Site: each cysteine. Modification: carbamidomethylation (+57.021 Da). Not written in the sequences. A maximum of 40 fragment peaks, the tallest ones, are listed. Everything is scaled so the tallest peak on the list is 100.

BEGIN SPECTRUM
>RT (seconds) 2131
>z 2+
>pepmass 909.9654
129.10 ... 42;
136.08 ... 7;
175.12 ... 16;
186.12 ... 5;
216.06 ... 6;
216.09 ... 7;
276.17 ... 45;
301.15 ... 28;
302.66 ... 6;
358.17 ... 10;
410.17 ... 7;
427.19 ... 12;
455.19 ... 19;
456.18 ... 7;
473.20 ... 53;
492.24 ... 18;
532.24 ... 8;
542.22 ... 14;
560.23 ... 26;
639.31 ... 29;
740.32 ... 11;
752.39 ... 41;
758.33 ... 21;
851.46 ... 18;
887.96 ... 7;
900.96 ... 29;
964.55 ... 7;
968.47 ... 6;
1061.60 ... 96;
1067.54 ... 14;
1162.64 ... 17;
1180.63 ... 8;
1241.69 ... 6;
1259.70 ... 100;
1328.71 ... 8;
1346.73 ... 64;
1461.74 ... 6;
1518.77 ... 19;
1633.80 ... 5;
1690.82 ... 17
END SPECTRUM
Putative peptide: KGDGDSPTPLVLFSETR
Chance of being right: 99%
Theoretical neutral mass: 1817.9159 Da
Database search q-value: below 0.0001
Explained peaks: 175.12 y1, 186.12 b2, 276.17 y2, 301.15 b3, 358.17 b4, 455.19 b5-H2O, 456.18 b5-NH3, 473.20 b5, 492.24 y4, 532.24 a6, 542.22 b6-H2O, 560.23 b6, 639.31 y5, 740.32 b8-H2O, 752.39 y6, 758.33 b8, 851.46 y7, 900.96 parent-H2O^2, 964.55 y8, 968.47 b10, 1061.60 y9, 1067.54 b11, 1162.64 y10, 1180.63 b12, 1241.69 y11-H2O, 1259.70 y11, 1328.71 y12-H2O, 1346.73 y12, 1461.74 y13, 1518.77 y14, 1633.80 y15, 1690.82 y16

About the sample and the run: Taxon: Echinococcus multilocularis. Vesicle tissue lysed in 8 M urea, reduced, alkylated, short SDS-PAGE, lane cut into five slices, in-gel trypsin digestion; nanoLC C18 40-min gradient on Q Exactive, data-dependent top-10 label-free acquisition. The sample: material: metacestode vesicle tissue; method: nanoLC C18, Q Exactive, data-dependent label-free. Enzyme used for proteolysis: trypsin. Fragmented using HCD.